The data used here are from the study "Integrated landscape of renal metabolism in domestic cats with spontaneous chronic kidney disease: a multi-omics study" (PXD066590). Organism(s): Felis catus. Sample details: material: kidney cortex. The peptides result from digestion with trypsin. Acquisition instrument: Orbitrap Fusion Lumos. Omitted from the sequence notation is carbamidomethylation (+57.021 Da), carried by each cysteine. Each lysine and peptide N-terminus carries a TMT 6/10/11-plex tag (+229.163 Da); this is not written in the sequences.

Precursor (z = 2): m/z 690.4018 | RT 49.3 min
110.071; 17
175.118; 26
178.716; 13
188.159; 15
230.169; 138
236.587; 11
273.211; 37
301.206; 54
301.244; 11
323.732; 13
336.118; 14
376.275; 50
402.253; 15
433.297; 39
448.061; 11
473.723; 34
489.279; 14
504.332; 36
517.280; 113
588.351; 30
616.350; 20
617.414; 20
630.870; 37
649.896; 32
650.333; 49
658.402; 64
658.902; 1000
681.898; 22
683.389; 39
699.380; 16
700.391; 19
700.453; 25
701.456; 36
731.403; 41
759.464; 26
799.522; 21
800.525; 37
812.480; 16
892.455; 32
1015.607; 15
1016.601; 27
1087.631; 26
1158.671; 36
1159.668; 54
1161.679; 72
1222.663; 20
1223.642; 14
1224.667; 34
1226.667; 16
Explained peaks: 376.275 y1 +K; 433.297 y2 +G; 504.332 y3 +A; 617.414 y4 +I; 301.206 b1 +A; 402.253 b2 +T; 517.280 b3 +D; 616.350 b4 +V; 700.453 y5-CH4SO; 799.522 y6-CH4SO; 699.380 b5-CH4SO; 273.211 a1; 489.279 a3; 588.351 a4; 658.402 p-CH4SO^2+; 230.169 intact tag
Assignment: ATDVM[Oxidation]IAGK [99%]
Modifications: oxidation on M5 | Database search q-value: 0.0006 | From protein: S-adenosyl-L-homocysteine hydrolase NAD binding domain-containing protein (AHCY, A0ABI7Z0G6) | Protein's organism: Felis catus | Precursor neutral mass: 1378.789 Da | Order not shown by the fragments: none